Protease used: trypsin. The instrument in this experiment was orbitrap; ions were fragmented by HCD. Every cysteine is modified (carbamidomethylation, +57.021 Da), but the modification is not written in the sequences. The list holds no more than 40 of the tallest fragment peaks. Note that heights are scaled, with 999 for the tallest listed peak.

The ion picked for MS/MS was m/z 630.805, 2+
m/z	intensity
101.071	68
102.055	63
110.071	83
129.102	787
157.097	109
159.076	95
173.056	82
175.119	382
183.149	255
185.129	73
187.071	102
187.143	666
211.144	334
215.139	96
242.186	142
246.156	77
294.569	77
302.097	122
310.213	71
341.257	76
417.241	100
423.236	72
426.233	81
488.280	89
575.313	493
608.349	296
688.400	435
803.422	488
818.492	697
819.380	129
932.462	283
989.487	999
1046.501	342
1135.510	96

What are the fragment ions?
{"Imm-E": 102.055, "VG-28 internal": 129.102, "VG internal": 157.097, "SA internal": 159.076, "b2": 173.056, "y1": 175.119, "AL internal": 185.129, "GE internal": 187.071, "GED internal": 302.097, "y3": 417.241, "y4": 488.280, "y5": 575.313, "y6": 688.400, "y7": 803.422, "y8": 932.462, "y9": 989.487}

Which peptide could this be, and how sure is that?
GDVGEDISALER
How sure: confident

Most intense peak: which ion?
m/z 989.487 corresponds to y9, i.e. the last 9 residues (GEDISALER), charge 1+.

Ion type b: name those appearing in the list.
b2.